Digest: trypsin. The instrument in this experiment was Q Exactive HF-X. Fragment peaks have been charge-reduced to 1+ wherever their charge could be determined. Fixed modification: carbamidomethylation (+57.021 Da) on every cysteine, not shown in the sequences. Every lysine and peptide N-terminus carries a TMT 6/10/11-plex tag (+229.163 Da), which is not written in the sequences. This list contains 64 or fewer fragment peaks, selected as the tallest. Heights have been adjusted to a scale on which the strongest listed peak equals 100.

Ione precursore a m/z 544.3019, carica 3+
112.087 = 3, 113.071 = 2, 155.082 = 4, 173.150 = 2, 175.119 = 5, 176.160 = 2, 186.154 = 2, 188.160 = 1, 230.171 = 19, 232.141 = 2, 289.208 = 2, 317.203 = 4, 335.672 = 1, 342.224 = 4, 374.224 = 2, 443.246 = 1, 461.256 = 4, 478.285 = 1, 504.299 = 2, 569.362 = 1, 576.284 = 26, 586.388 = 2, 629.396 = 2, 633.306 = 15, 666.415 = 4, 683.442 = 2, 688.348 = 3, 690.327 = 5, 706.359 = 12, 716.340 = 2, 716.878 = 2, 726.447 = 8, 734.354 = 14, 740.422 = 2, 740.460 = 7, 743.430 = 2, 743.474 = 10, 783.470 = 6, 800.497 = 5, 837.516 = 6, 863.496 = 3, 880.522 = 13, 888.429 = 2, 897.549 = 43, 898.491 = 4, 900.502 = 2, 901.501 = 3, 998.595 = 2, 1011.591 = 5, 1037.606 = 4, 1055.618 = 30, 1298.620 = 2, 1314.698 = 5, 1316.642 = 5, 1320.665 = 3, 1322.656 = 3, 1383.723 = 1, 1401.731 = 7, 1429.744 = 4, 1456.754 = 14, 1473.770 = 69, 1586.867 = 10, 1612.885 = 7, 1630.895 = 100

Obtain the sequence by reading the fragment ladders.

A precursor at m/z 544.3019 with charge 3+ means a neutral mass of 1629.884 Da.

The y series is read from the C-terminus and starts from water plus a proton (19.018):
y1 175.119: +156.101 = R
y2 232.141: +57.022 = G
y(n) 743.474: +511.333 = residues not identified by this step
y(n) 800.497: +57.023 = G
y(n) 897.549: +97.052 = P
y(n) 998.595: +101.046 = T
y(n) 1055.618: +57.023 = G
y(n) 1314.698: +259.080 = a gap that fits C(+57.02) + V, or M + Q (order open)
Last y ion to MH+: 316.19 = S with the terminal +229.16

The b-ion series, read from the N-terminus, with a start of 1.007 (one proton):
b1 317.203: +316.196 = S with the terminal +229.16
b2 374.224: +57.021 = G
b3 461.256: +87.032 = S
b4 576.284: +115.028 = D
b5 633.306: +57.022 = G
b6 734.354: +101.048 = T
b8 888.429: +154.075 = a gap that fits G + P (order open)

So far the sequence reads SGSDGTPG[gap 511.333]GR, with masses in place of the unread parts.

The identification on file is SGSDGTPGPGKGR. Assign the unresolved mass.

511.333: PGK(tmt), 511.332 by calculation
Peptide mass: 1629.884 Da (calculated).

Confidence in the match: 99%
Peak assignments: 175.119 -> y1+, 232.141 -> y2+, 743.474 -> y5+, 800.497 -> y6+, 897.549 -> y7+, 998.595 -> y8+, 1055.618 -> y9+, 1314.698 -> y12+, 317.203 -> b1+, 374.224 -> b2+, 461.256 -> b3+, 576.284 -> b4+, 633.306 -> b5+, 734.354 -> b6+, 888.429 -> b8+, 629.396 -> y4-NH3+, 726.447 -> y5-NH3+, 783.470 -> y6-NH3+, 880.522 -> y7-NH3+, 1037.606 -> y9-H2O+, 443.246 -> b3-H2O+, 716.340 -> b6-H2O+, 289.208 -> a1+, 706.359 -> a6+, 1630.895 -> precursor+, 155.082 -> int(PG), 569.362 -> int(GPGK), 666.415 -> int(PGPGK), 112.087 -> R-NH3 immonium, 230.171 -> whole tag